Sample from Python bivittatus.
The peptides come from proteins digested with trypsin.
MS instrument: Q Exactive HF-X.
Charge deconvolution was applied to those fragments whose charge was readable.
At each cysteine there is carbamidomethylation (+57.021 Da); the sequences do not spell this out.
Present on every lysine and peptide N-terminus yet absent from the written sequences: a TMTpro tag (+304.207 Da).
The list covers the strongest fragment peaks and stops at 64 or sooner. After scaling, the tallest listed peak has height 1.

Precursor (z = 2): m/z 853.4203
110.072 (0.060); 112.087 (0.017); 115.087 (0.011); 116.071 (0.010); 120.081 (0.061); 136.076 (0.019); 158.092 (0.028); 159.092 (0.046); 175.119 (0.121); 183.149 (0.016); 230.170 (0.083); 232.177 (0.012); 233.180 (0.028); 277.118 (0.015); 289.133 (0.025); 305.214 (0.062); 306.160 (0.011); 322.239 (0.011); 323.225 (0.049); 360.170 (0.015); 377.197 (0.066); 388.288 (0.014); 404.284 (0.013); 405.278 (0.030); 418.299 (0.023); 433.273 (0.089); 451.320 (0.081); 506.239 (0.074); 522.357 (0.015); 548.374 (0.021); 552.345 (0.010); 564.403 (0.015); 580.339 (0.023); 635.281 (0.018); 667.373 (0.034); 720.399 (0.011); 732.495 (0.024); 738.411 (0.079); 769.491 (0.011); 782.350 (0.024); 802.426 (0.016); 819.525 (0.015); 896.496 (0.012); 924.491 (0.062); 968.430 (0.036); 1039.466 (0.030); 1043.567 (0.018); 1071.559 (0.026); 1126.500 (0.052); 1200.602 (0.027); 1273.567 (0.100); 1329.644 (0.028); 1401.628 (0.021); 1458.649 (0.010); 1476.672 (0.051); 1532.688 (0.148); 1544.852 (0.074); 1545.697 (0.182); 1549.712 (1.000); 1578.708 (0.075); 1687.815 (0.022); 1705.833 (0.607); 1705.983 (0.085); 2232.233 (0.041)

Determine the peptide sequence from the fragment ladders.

The precursor, m/z 853.4203 with charge state 2+, has neutral mass 1704.826 Da.

The y ladder begins at 19.018 (water plus a proton) and is read from the C-terminus:
y1 175.119: +156.101 = R
y2 306.160: +131.041 = M
y3 377.197: +71.037 = A
y4 506.239: +129.042 = E
y5 635.281: +129.042 = E
y6 782.350: +147.069 = F
y7 968.430: +186.080 = W
y8 1039.466: +71.036 = A
y9 1126.500: +87.034 = S
y10 1273.567: +147.067 = F
From the final y ion to the whole peptide (MH+): 432.27 = Q with the terminal +304.21

b-ion series, N-terminus onward, starting at 1.007 (a proton):
b1 433.273: +432.266 = Q with the terminal +304.21
b2 580.339: +147.066 = F
b3 667.373: +87.034 = S
b4 738.411: +71.038 = A
b5 924.491: +186.080 = W
b6 1071.559: +147.068 = F
b7 1200.602: +129.043 = E
b8 1329.644: +129.042 = E
Remaining mass between the last b ion and MH+ - H2O: 358.18 = a gap, not read here

QFSAWFEEAMR matches; calculated mass 1704.825 Da.

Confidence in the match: very high
Fragment matches: 1705.833: precursor, 175.119: y1, 1273.567: y10, 433.273: b1, 738.411: b4, 506.239: y4, 377.197: y3, 924.491: b5, 305.214: intact tag, 120.081: F immonium, 1126.500: y9, 159.092: W immonium, 968.430: y7, 667.373: b3, 1039.466: y8, 405.278: a1, 1329.644: b8, 158.092: y1-17, 1200.602: b7, 1071.559: b6, 289.133: y2-17, 782.350: y6, 580.339: b2, 635.281: y5, 1043.567: a6, 112.087: R-17 immonium, 360.170: y3-17, 896.496: a5, 306.160: y2, 720.399: b4-18, 552.345: a2